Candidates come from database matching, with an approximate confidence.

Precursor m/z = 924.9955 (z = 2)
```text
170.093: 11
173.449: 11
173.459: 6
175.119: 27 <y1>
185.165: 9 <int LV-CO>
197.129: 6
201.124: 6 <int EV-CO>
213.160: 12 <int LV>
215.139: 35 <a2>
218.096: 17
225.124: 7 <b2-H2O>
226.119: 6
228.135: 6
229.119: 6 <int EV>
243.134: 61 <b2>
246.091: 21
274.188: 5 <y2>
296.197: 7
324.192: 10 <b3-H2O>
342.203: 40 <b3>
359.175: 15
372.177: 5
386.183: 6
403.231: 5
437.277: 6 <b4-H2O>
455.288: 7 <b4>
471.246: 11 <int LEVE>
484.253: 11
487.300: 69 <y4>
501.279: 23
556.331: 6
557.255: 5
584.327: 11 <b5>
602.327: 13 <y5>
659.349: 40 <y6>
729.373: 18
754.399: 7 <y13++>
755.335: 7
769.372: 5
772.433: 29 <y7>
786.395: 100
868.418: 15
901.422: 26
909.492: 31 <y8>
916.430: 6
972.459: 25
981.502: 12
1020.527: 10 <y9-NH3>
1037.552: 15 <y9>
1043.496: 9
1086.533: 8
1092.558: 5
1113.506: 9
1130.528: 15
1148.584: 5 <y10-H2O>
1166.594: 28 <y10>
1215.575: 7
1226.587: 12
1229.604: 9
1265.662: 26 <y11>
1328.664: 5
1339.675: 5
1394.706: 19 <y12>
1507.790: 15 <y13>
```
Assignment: ELVLEVEQHLGN(+0.98)NVVR
Confidence in the match: 98%
Modified residues: deamidation on N12
Elemental formula: C80H133N23O27
Error: +1.3 ppm
Matched intensity: 55%
Bonds covered: 13 of 15
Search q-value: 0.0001
From protein: ATP synthase subunit beta (atpD, Q8RGE2)
Location: 37-52
Organism: Fusobacterium nucleatum
Precursor neutral mass: 1847.976 Da
Stretches of unproven order: E1-L2, N13-V14

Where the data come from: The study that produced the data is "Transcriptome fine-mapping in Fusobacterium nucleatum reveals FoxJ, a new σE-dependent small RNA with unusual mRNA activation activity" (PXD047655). Sample: Fusobacterium nucleatum subsp. nucleatum ATCC 23726. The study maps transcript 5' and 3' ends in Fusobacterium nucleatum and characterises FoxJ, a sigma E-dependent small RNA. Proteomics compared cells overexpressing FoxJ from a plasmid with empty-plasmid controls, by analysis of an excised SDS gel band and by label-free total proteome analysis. The sample: strain: ATCC 23726; material: cells; genome: NZ_CP028109.1. Digest: trypsin. Which instrument and fragmentation? Orbitrap Fusion and HCD.